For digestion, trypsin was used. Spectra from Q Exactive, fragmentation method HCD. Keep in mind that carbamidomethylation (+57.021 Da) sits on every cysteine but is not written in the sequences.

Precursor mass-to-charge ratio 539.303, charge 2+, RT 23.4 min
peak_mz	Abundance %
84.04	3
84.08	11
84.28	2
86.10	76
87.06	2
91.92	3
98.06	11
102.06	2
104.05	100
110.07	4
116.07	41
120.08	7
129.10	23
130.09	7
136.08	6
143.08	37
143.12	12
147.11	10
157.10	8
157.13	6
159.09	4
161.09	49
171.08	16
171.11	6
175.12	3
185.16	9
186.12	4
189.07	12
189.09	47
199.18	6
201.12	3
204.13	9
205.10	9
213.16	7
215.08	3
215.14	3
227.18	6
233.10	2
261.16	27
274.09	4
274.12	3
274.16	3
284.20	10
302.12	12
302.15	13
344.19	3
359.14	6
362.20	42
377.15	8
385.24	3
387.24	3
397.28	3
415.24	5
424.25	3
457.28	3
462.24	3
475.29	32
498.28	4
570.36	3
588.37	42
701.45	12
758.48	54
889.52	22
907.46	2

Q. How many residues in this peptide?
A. Its length is 11 residues.

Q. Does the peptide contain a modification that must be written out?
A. No, none to report.

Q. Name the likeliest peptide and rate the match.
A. STMGIILTGGK
Est. probability: 0.99

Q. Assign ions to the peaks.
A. 84.08: immonium K-NH3, 86.10: immonium L/I, 104.05: immonium M, 129.10: y1-H2O, 130.09: y1-NH3, 143.12: internal GI-CO, 147.11: y1, 161.09: a2, 171.08: b2-H2O, 171.11: internal GI, 186.12: y2-H2O, 189.07: internal MG, 189.09: b2, 199.18: internal II-CO, 204.13: y2, 205.10: internal TM-CO, 215.08: internal TM-H2O, 215.14: internal LT, 227.18: internal II, 233.10: internal TM, 261.16: y3, 284.20: internal GII, 302.12: b3-H2O, 302.15: internal MGI, 344.19: y4-H2O, 359.14: b4-H2O, 362.20: y4, 377.15: b4, 385.24: internal ILTG, 397.28: internal GIIL, 415.24: internal MGII, 457.28: y5-H2O, 475.29: y5, 570.36: y6-H2O, 588.37: y6, 701.45: y7, 758.48: y8, 889.52: y9

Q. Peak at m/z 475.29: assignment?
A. m/z: 475.29 | Ion: y5 | Description: the last 5 residues (LTGGK), charge 1+

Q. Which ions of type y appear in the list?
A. y1, y2, y3, y4, y5, y6, y7, y8 and y9.

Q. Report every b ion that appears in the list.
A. b2 and b4.

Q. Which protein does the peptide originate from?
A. Glucose-1-phosphate adenylyltransferase, GlgD subunit (Cthe_3167, A3DK83, Acetivibrio thermocellus), residues 3 to 13.